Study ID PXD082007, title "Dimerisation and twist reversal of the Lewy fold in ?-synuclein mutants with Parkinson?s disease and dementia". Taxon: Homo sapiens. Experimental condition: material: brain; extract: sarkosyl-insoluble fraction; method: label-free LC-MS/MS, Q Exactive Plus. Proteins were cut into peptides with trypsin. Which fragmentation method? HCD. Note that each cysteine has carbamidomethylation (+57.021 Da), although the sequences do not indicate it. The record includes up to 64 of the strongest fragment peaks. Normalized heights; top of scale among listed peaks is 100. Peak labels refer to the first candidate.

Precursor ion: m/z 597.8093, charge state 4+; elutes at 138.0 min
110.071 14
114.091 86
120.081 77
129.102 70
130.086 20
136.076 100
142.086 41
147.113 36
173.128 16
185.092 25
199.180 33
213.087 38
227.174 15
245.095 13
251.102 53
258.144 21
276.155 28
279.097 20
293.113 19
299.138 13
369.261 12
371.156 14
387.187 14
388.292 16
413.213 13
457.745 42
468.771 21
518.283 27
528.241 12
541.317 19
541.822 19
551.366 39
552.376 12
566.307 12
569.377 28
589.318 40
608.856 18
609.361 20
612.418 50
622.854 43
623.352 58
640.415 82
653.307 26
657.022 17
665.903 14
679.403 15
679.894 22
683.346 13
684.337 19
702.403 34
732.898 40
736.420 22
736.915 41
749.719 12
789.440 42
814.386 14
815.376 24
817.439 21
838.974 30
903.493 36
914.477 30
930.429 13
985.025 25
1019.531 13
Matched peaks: 147.113 = y1, 388.292 = y3, 732.898 = y13²⁺, 789.440 = y14²⁺, 838.974 = y15²⁺, 903.493 = y16²⁺, 985.025 = y17²⁺, 657.022 = y17³⁺, 749.719 = y19³⁺, 142.086 = b1, 129.102 = y1-H2O, 130.086 = y1-NH3, 114.091 = a1, 110.071 = imm H, 136.076 = imm Y
Top hit: (ac)-VDYYEVLGVQRHASPEDIKK (prob. 0.90)
Elemental formula: C107H166N28O34; Theoretical neutral mass: 2387.2121 Da; Precursor mass error: -1.7 ppm; Backbone bonds with an ion: 8 of 19; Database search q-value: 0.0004; From protein: DnaJ homolog subfamily B member 6 (DNAJB6, O75190); Residues: 2-21; Protein's organism: Homo sapiens; Residues whose order the peaks leave open: D2-Y3, G8-D17, I18-K19